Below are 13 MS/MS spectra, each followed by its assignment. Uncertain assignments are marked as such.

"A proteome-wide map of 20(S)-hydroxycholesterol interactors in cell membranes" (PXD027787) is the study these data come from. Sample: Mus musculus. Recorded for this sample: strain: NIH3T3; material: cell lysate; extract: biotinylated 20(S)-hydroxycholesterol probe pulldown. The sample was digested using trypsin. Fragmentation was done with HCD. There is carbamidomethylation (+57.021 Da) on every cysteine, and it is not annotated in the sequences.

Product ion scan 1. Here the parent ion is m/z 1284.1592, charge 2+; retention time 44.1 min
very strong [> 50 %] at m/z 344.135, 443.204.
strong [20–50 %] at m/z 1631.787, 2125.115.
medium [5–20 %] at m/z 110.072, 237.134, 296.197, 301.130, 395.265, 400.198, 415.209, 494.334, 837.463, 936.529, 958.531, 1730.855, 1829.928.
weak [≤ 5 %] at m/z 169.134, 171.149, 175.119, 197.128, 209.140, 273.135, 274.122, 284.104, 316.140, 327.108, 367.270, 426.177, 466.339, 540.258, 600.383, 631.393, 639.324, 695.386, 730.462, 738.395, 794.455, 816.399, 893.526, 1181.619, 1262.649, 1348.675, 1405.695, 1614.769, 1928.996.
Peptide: (carb)-YHVPVVVVPEGSTSDTQEQAILR 85%
Backbone bonds with an ion: 12 of 22; Order not shown by the fragments: Y1-H2, P9-E10, S12-D15, T16-E18, Q19-L22
Fragment annotation: 344.135: b2, 443.204: b3, 1631.787: y15, 2125.115: y20, 110.072: Imm-H, 395.265: internal VPVV, 958.531: y8, 1730.855: y16, 296.197: internal VPV, 494.334: internal PVVVV, 415.209: a3, 837.463: b7, 1829.928: y17, 936.529: b8, 237.134: internal HV, 1405.695: y13, 639.324: b5, 738.395: b6, 316.140: a2, 197.128: internal VP, 1928.996: y18, 600.383: y5, 209.140: internal HV-CO, 175.119: y1, 169.134: internal VP-CO, 1614.769: y15-NH3, 540.258: b4, 816.399: y15 2+, 1348.675: y12

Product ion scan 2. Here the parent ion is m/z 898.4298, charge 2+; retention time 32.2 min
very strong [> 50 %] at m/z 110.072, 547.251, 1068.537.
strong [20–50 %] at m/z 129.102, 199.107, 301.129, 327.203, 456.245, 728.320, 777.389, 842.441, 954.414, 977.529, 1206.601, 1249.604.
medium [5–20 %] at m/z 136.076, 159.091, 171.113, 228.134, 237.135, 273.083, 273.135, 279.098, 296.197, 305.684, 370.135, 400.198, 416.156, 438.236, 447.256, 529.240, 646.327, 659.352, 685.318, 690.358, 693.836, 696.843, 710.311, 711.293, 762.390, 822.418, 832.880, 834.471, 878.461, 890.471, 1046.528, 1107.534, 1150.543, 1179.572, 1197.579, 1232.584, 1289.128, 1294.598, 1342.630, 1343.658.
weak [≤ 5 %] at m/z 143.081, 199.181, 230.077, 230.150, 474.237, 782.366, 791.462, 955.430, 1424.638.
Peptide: (carb)-GGDPTKEPEPVVHYDI 80%
Fragment annotation: 110.072: Imm-H, 547.251: y4, 1068.537: y9, 327.203: internal PTK, 728.320: b7, 842.441: y7, 1249.604: b12, 301.129: internal HY, 954.414: b9, 456.245: internal PTKE, 199.107: internal PT, 1150.543: b11, 685.318: b13-NH3 2+, 136.076: Imm-Y, 693.836: b13 2+, 171.113: internal PT-CO, 237.135: internal VH, 416.156: internal HYD, 762.390: y13 2+, 279.098: internal YD, 1179.572: y10-H2O, 659.352: internal PEPVVH, 1197.579: y10, 711.293: b7-NH3, 832.880: b15 2+, 273.135: internal HY-CO, 273.083: b3, 529.240: y4-H2O, 370.135: b4, 400.198: internal VHY, 296.197: internal PVV, 1232.584: b12-NH3, 710.311: b7-H2O, 230.150: internal TK

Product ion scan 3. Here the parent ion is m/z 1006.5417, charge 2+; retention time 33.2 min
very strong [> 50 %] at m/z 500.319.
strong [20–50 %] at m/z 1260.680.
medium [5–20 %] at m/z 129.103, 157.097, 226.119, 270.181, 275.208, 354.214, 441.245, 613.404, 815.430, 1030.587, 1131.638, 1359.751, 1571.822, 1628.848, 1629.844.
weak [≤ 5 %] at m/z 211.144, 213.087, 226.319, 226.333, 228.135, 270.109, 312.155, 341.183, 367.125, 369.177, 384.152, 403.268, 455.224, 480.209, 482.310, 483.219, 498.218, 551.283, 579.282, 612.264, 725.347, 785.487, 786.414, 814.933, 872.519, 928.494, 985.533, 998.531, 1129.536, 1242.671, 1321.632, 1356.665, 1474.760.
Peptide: (carb)-LLNGPDVETGTSTAIPQKK 85%
Backbone bonds with an ion: 15 of 18; Order not shown by the fragments: G10-T11, T13-A14
Fragment annotation: 500.319: y4, 1260.680: y12, 1131.638: y11, 157.097: b1, 226.119: internal PQ, 354.214: internal PQK, 129.103: a1, 275.208: y2, 1030.587: y10, 270.181: b2, 613.404: y5, 1629.844: y16 iso1, 1628.848: y16, 441.245: b4, 1359.751: y13, 1571.822: y15, 270.109: internal GPD, 928.494: y18 2+, 384.152: internal NGPD, 872.519: y8, 228.135: internal LN, 814.933: y16 2+, 1242.671: y12-H2O, 369.177: internal GPDV, 482.310: y4-H2O, 785.487: y7, 403.268: y3, 786.414: y15 2+, 1474.760: y14, 213.087: internal PD, 312.155: internal PDV, 211.144: internal IP

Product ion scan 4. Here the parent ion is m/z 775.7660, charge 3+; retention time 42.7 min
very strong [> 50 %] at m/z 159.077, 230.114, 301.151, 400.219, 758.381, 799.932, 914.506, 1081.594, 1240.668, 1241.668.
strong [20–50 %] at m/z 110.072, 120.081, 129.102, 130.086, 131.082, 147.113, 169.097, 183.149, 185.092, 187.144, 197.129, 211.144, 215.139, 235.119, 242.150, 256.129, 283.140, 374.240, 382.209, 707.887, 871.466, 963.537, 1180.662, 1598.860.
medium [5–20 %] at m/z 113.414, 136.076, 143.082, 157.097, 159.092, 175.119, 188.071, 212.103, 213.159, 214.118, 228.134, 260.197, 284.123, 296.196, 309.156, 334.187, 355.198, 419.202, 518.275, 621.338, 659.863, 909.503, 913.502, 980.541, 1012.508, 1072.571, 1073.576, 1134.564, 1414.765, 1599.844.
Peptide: unknown

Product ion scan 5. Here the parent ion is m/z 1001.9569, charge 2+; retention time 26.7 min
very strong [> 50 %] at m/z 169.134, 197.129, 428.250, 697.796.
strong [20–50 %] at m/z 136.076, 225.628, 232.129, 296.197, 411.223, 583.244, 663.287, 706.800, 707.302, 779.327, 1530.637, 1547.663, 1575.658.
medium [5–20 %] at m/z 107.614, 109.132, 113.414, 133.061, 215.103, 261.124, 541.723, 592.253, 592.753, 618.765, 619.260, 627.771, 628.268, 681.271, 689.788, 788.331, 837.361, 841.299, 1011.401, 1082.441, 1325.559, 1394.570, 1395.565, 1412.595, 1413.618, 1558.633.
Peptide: (carb)-DRDNHCGLATAASYPVVN 35%
Fragment annotation: 428.250: y4, 197.129: internal PV, 697.796: b13-H2O 2+, 169.134: internal PV-CO, 232.129: y2, 1575.658: b14, 296.197: internal PVV, 663.287: b12 2+, 707.302: b13 2+ iso1, 706.800: b13 2+, 779.327: b14-H2O 2+, 411.223: y4-NH3, 583.244: b10-H2O 2+, 1547.663: a14, 136.076: Imm-Y, 1082.441: b9, 1395.565: b13-NH3, 1325.559: b12, 541.723: b9 2+, 1412.595: b13, 619.260: b11-NH3 2+, 681.271: b5, 1011.401: b8, 618.765: b11-H2O 2+, 261.124: internal YP, 628.268: b11 2+ iso1, 1558.633: b14-NH3, 1394.570: b13-H2O, 627.771: b11 2+, 788.331: b14 2+, 215.103: y2-NH3, 841.299: b6, 133.061: y1, 592.753: b10 2+ iso1, 592.253: b10 2+

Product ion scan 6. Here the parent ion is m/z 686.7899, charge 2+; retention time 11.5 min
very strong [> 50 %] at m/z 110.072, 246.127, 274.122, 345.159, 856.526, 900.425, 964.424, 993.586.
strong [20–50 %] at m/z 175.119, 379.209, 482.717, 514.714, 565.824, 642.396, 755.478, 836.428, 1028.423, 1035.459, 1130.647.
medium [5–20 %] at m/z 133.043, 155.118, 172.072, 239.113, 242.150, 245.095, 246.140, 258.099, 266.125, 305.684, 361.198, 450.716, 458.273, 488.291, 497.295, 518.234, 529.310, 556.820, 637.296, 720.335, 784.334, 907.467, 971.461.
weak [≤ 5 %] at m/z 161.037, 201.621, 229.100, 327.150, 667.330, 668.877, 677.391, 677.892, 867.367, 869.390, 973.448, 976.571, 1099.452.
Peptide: CLAPM(ox)M(diox)SEVMR 20%; alternatively CLAPMM(diox)SEVM(ox)R 10%; alternatively CLAPM(ox)MSEVM(diox)R 5%
Same sequence; the site is what is uncertain.
Fragment annotation, taking the likeliest candidate: 246.127: a2, 964.424: y8-CH4SO, 274.122: b2, 345.159: b3, 482.717: y8-CH4SO 2+, 514.714: y8 2+, 1028.423: y8, 1035.459: y9-CH4SO, 175.119: y1, 133.043: a1, 784.334: y6, 867.367: y7-CH4SO, 1099.452: y9, 327.150: b3-H2O

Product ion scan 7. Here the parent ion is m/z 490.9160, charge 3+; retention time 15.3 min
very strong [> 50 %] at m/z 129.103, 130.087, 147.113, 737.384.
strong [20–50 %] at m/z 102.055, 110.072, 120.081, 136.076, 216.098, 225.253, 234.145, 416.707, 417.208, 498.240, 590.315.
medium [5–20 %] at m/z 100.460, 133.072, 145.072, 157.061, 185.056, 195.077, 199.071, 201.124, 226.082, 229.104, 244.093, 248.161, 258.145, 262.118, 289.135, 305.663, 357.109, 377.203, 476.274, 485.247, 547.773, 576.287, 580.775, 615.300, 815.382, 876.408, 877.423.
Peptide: (carb)-RRFEAEYVTEK 25%
Fragment annotation: 129.103: y1-H2O, 130.087: y1-NH3, 147.113: y1, 498.240: b7 2+, 102.055: Imm-E, 417.208: b6 2+ iso1, 416.707: b6 2+, 136.076: Imm-Y, 120.081: Imm-F, 547.773: b8 2+, 377.203: y3, 258.145: y2-H2O, 815.382: b6-NH3, 615.300: b4-NH3, 476.274: y4

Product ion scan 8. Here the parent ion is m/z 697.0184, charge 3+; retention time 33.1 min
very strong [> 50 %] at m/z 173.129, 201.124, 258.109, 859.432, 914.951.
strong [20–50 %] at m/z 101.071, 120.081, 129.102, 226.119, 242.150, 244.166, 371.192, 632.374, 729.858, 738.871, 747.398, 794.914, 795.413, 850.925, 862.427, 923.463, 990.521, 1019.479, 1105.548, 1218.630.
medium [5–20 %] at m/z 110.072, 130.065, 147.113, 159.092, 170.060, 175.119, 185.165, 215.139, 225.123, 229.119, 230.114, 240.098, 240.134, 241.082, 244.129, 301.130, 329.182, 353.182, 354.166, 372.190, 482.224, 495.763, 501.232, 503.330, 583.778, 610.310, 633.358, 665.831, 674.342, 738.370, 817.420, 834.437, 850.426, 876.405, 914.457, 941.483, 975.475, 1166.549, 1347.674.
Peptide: (carb)-SIQEIQELDKDDESLRK 90%
Backbone bonds with an ion: 13 of 16; Order not shown by the fragments: S1-I2, S14-R16
Fragment annotation: 173.129: internal SL-CO, 914.951: y15-NH3 2+, 201.124: internal SL, 859.432: y14 2+, 258.109: internal QE, 862.427: y7, 242.150: internal IQ, 129.102: y1-H2O, 371.192: internal IQE, 795.413: y13 2+ iso1, 226.119: b2-H2O, 729.858: y12-NH3 2+, 990.521: y8, 794.914: y13 2+, 923.463: y15 2+, 850.925: y14-NH3 2+, 1105.548: y9, 747.398: y6, 101.071: Imm-Q, 632.374: y5, 1218.630: y10, 738.871: y12 2+ iso1, 1347.674: y11, 147.113: y1, 738.370: y12 2+, 503.330: y4, 501.232: b4, 674.342: y11 2+, 229.119: internal LD, 850.426: y14-H2O 2+, 230.114: internal QE-CO, 914.457: y15-H2O 2+, 353.182: internal IQE-H2O, 665.831: y11-NH3 2+, 244.129: b2, 372.190: b3, 495.763: y8 2+, 240.098: internal QE-H2O

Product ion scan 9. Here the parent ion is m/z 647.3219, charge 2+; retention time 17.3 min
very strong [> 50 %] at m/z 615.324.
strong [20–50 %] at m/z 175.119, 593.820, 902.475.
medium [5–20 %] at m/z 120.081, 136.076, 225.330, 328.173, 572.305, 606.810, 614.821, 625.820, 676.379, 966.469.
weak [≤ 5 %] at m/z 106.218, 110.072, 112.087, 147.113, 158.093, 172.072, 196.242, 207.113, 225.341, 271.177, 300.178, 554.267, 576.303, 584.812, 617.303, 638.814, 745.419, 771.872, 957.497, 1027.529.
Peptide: (carb)-QRPEM(ox)GTFLR 40%
Fragment annotation: 615.324: p-CH4SO 2+, 175.119: y1, 902.475: y8-CH4SO, 120.081: Imm-F, 328.173: b2, 966.469: y8, 676.379: y6-CH4SO, 172.072: b1, 158.093: y1-NH3, 554.267: b4, 638.814: p-NH3 2+, 271.177: y2-NH3, 112.087: Imm-R-NH3, 300.178: a2

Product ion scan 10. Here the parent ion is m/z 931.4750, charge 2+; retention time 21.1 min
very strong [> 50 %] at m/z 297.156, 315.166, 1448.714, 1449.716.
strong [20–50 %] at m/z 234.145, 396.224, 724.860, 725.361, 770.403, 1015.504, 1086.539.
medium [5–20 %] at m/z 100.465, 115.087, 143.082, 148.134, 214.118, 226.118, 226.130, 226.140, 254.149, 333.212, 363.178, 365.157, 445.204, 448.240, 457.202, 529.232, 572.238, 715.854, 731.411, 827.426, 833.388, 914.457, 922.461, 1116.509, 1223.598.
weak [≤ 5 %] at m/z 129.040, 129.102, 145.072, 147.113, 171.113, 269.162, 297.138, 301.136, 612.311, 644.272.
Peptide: (carb)-VATVPQHATSGPGPADVSK 90%
Backbone bonds with an ion: 14 of 18; Order not shown by the fragments: P5-Q6, P12-A15
Fragment annotation: 297.156: b3-H2O, 1449.716: y15 iso1, 1448.714: y15, 315.166: b3, 396.224: b4-H2O, 725.361: y15 2+ iso1, 724.860: y15 2+, 234.145: y2, 1015.504: y11, 1086.539: y12, 770.403: y8, 827.426: y9, 1223.598: y13, 214.118: b2, 914.457: y10, 333.212: y3, 143.082: b1, 226.118: internal PQ, 115.087: a1, 363.178: internal PQH, 922.461: p-H2O 2+, 715.854: y15-H2O 2+, 448.240: y4, 147.113: y1, 129.102: y1-H2O

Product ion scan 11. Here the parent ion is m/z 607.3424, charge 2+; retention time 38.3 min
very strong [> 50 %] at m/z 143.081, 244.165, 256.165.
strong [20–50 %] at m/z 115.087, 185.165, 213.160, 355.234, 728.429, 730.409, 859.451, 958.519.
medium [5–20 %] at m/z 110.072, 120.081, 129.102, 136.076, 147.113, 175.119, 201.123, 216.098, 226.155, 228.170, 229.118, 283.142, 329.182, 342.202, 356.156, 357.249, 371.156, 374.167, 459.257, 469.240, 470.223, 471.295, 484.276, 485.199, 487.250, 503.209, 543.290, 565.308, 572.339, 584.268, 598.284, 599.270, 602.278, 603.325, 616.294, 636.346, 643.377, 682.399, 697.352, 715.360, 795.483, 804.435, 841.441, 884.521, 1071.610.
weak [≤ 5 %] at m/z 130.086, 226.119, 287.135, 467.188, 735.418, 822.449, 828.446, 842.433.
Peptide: (carb)-VIVESATNIPK 90%
Backbone bonds with an ion: 10 of 10; Order not shown by the fragments: none
Fragment annotation: 256.165: b2, 244.165: y2, 143.081: b1, 859.451: y8, 958.519: y9, 115.087: a1, 730.409: y7, 355.234: b3, 185.165: internal IV-CO, 213.160: internal IV, 216.098: internal TN, 129.102: y1-H2O, 229.118: internal VE, 147.113: y1, 226.155: y2-H2O, 201.123: internal VE-CO, 841.441: y8-H2O, 374.167: internal SATN, 329.182: internal TNI, 357.249: y3, 643.377: y6, 1071.610: y10, 228.170: a2, 342.202: internal IVE, 572.339: y5, 471.295: y4, 484.276: b4, 130.086: y1-NH3, 287.135: internal ATN

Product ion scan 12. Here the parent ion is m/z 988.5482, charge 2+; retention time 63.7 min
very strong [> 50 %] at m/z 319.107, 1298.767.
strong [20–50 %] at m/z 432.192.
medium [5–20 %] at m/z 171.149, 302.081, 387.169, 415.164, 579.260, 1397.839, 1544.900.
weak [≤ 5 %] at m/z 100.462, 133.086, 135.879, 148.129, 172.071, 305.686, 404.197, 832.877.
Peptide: (carb)-QM(ox)IFVPSSIALLTVLER 40%
Fragment annotation: 1298.767: y12, 319.107: b2, 432.192: b3, 1544.900: y14, 579.260: b4, 1397.839: y13, 415.164: b3-NH3, 302.081: b2-NH3, 404.197: a3, 172.071: b1

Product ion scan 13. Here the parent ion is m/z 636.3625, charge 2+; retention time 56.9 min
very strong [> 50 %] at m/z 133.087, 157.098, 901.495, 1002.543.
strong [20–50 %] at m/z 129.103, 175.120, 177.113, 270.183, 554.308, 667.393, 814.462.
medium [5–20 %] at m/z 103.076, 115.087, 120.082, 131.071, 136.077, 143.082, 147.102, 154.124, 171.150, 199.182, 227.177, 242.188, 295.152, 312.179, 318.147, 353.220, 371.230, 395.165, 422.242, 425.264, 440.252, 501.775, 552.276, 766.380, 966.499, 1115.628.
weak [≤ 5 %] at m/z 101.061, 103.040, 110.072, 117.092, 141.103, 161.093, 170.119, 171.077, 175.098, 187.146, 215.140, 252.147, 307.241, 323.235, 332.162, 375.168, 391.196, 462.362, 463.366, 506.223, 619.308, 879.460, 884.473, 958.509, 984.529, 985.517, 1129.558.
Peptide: (carb)-LITSFLELHR 85%
Backbone bonds with an ion: 9 of 9; Order not shown by the fragments: none
Fragment annotation: 1002.543: y8, 901.495: y7, 157.098: b1, 129.103: a1, 814.462: y6, 667.393: y5, 270.183: b2, 554.308: y4, 175.120: y1, 1115.628: y9, 425.264: y3, 312.179: y2, 353.220: b3-H2O, 120.082: Imm-F, 440.252: b4-H2O, 295.152: y2-NH3, 371.230: b3, 501.775: y8 2+, 242.188: a2, 984.529: y8-H2O, 215.140: internal IT, 110.072: Imm-H, 187.146: internal IT-CO, 985.517: y8-NH3, 884.473: y7-NH3